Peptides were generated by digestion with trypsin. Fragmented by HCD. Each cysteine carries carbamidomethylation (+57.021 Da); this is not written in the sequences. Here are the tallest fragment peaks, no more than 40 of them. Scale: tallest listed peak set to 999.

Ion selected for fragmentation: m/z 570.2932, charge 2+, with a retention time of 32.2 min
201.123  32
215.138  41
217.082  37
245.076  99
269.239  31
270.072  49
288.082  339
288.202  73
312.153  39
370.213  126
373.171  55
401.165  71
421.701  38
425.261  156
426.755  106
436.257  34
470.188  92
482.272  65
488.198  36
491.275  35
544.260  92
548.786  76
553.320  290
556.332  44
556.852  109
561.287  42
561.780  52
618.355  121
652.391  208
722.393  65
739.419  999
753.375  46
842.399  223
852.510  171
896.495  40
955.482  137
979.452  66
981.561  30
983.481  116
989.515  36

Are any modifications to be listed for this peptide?
Yes. On the peptide: carbamylation on the N-terminus.

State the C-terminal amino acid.
Arginine (R).

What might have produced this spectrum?
  (+43.01)-DEISVQHIR (0.99)

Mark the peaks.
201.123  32 [internal-IS]
215.138  41 [?]
217.082  37 [?]
245.076  99 [?]
269.239  31 [?]
270.072  49 [b2-H2O]
288.082  339 [b2]
288.202  73 [y2]
312.153  39 [?]
370.213  126 [y6 2+]
373.171  55 [a3]
401.165  71 [b3]
421.701  38 [?]
425.261  156 [y3]
426.755  106 [y7 2+]
436.257  34 [?]
470.188  92 [b4-H2O]
482.272  65 [y8-H2O 2+]
488.198  36 [b4]
491.275  35 [y8 2+]
544.260  92 [?]
548.786  76 [?]
553.320  290 [y4]
556.332  44 [?]
556.852  109 [?]
561.287  42 [precursor-H2O 2+]
561.780  52 [precursor-NH3 2+]
618.355  121 [?]
652.391  208 [y5]
722.393  65 [y6-NH3]
739.419  999 [y6]
753.375  46 [?]
842.399  223 [?]
852.510  171 [y7]
896.495  40 [?]
955.482  137 [?]
979.452  66 [?]
981.561  30 [?]
983.481  116 [?]
989.515  36 [?]

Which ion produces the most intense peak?
Assignment for m/z 739.419: y6, i.e. the last 6 residues (SVQHIR), charge 1+.

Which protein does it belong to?
Tetratricopeptide repeat protein 19, mitochondrial (TTC19, Q6DKK2), residues 353 to 361.